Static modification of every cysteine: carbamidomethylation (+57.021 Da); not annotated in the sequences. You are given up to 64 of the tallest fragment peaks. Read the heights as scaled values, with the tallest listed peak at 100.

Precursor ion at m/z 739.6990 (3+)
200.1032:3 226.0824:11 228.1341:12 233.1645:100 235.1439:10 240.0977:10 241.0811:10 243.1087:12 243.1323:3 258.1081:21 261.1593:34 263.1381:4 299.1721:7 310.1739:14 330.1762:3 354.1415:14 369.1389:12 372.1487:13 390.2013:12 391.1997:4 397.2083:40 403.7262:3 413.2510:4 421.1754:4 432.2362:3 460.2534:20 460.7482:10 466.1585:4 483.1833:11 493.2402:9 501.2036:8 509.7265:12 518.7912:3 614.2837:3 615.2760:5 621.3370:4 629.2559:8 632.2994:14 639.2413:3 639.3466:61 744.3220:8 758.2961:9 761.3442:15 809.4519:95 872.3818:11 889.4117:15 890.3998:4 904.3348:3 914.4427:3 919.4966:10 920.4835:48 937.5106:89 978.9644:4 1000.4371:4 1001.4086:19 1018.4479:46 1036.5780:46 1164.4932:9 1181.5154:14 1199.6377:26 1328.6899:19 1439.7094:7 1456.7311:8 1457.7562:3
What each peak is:
* 310.1739 = y2 +YK
* 397.2083 = y3 +S
* 639.3466 = y4 +K[GG]
* 809.4519 = y6 +AV
* 937.5106 = y7 +Q
* 1036.5780 = y8 +V
* 518.7912 = y8^2
* 1199.6377 = y9 +Y
* 1328.6899 = y10 +E
* 1456.7311 = y11 +Q
* 914.4427 = y14^2 +NQE
* 978.9644 = y15^2 +E
* 261.1593 = b2 +FL
* 390.2013 = b3 +E
* 632.2994 = b5 +NQ
* 761.3442 = b6 +E
* 889.4117 = b7 +Q
* 1018.4479 = b8 +E
* 1181.5154 = b9 +Y
* 621.3370 = y4-18
* 919.4966 = y7-18
* 920.4835 = y7-17
* 460.2534 = y7-18^2
* 460.7482 = y7-17^2
* 1439.7094 = y11-17
* 614.2837 = b5-18
* 615.2760 = b5-17
* 744.3220 = b6-17
* 872.3818 = b7-17
* 1000.4371 = b8-18
* 1001.4086 = b8-17
* 1164.4932 = b9-17
* 233.1645 = a2
* 200.1032 = int. QA
* 228.1341 = int. VQ
* 235.1439 = int. YV-28
* 240.0977 = int. QE-18
* 243.1087 = int. NQ
* 243.1323 = int. LE
* 258.1081 = int. QE
* 263.1381 = int. YV
* 299.1721 = int. VQA
* 330.1762 = int. K[GG]S
* 354.1415 = int. ENQ-18
* 372.1487 = int. ENQ
* 391.1997 = int. YVQ
* 413.2510 = int. AVK[GG]
* 493.2402 = int. K[GG]SY
Peptide matches:
  FLENQEQEYVQAVK[GG]SYK (99%)
Modified residues: a diglycine remnant of ubiquitin on K14 | Monoisotopic mass: 2216.0750 Da | Mass error: +0.1 ppm | Share of listed intensity explained: 90% | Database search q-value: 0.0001 | Order taken from the database: F1-L2, N4-Q5, A12-V13, Y16-K17

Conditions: Organism(s): Mus musculus. Proteins were proteolysed with trypsin. Instrument: Q Exactive (fragmentation by HCD).